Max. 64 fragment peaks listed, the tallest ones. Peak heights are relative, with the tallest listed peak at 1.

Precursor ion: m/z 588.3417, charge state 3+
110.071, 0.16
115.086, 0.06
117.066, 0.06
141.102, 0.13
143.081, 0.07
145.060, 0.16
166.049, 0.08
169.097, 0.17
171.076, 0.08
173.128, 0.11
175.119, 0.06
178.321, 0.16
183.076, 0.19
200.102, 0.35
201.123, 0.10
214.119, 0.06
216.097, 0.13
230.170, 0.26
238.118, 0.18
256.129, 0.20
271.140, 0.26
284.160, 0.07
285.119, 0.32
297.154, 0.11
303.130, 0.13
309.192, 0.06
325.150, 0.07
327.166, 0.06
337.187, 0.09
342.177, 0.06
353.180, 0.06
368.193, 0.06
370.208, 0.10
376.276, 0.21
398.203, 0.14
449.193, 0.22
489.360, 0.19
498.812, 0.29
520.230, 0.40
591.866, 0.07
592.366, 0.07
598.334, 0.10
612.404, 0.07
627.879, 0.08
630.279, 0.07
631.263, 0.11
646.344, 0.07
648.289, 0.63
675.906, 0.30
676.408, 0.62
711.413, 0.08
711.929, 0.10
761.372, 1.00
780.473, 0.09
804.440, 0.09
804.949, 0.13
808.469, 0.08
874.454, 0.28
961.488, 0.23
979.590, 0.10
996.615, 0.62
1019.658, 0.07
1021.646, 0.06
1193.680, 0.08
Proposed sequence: AQAAAPASVPAQAPK[+229.1629]R (prob. 90%)
PTMs: a TMT 6/10/11-plex tag on K15
Monoisotopic mass: 1762.0053 Da
Explained intensity: 32%
Bond coverage: 7 of 15
Protein match: Large ribosomal subunit protein eL29 (RPL29, P47914)
Residues: 135-150
Protein's organism: Homo sapiens
Observed mass: 1762.003 Da
Ion assignments: y1 175.119, b2-NH3 183.076, b2 200.102, int(AAA) 214.119, whole tag 230.170, int(PAS-H2O) 238.118, int(PAS) 256.129, b3 271.140, int(SVP) 284.160, int(PAQ) 297.154, b4-NH3 325.150, int(APAS) 327.166, b4 342.177, int(PAQA) 368.193, y7 2+ 498.812, y9 2+ 591.866, y9 2+ M+1 592.366, y3-NH3 612.404, y11 2+ 675.906, y7-NH3 979.590, y7 996.615

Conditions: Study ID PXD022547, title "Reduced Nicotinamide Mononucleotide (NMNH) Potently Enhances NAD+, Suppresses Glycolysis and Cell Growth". Taxon: Homo sapiens. Experimental condition: material: cultured cells. Digestion was done with trypsin. Fragmentation: HCD; instrument: Orbitrap Fusion Lumos.